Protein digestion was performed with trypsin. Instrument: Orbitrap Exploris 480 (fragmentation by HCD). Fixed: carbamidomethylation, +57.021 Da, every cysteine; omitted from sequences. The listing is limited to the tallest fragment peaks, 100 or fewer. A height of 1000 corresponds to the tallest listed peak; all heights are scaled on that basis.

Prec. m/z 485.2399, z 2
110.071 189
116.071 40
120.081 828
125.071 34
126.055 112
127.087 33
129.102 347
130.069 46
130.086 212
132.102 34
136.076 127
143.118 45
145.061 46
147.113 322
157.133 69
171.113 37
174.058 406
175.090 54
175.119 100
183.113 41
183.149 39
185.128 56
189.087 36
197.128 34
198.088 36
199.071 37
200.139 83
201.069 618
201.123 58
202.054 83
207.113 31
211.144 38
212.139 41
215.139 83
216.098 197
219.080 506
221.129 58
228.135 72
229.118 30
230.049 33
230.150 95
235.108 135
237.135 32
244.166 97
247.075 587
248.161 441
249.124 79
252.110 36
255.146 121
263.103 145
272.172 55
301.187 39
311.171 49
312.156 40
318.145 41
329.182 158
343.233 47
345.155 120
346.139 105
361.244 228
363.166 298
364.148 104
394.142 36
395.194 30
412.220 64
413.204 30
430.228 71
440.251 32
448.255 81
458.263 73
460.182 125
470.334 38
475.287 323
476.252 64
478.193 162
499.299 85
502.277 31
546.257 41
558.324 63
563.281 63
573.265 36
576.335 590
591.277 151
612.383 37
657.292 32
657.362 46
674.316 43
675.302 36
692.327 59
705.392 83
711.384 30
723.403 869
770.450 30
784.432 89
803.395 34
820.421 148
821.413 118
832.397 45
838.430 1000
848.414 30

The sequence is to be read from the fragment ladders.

For precursor m/z 485.2399 and charge 2+: neutral mass 968.465 Da.

y ions: C-terminus first, starting mass water plus a proton (19.018):
y1 147.113: +128.095 = K
y2 248.161: +101.048 = T
y3 361.244: +113.083 = L/I
y4 475.287: +114.043 = N
y5 576.335: +101.048 = T
y6 723.403: +147.068 = F
y7 838.430: +115.027 = D
What is left from the last y ion to MH+: 131.04 = M

b ladder, starting at 1.007 for a proton, read from the N-terminus:
b2 247.075: +246.068 = a gap that fits D + M (order open)
b3 394.142: +147.067 = F

It matches MDFTNLTK, which is 968.464 Da by calculation. Caveat: nothing in these steps tells L from I.

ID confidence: 99%
Explained peaks: {"y1": 147.113, "y2": 248.161, "y3": 361.244, "y4": 475.287, "y5": 576.335, "y6": 723.403, "y7": 838.430, "b2": 247.075, "b3": 394.142, "y1-H2O": 129.102, "y1-NH3": 130.086, "y2-H2O": 230.150, "y3-H2O": 343.233, "y4-NH3": 458.263, "y5-H2O": 558.324, "y6-H2O": 705.392, "y7-H2O": 820.421, "a2": 219.080, "internal LT-H2O": 197.128, "internal TN-H2O": 198.088, "internal NL-CO": 200.139, "internal LT": 215.139, "internal TN": 216.098, "internal FT-CO": 221.129, "internal NL": 228.135, "internal DF-CO": 235.108, "internal FT": 249.124, "internal DF": 263.103, "internal TNL-H2O": 311.171, "internal TNL": 329.182, "internal FTN-H2O": 345.155, "internal DFT-H2O": 346.139, "internal FTN": 363.166, "internal DFT": 364.148, "internal TNLT": 430.228, "internal FTNL": 476.252, "internal DFTN": 478.193, "Imm-F": 120.081}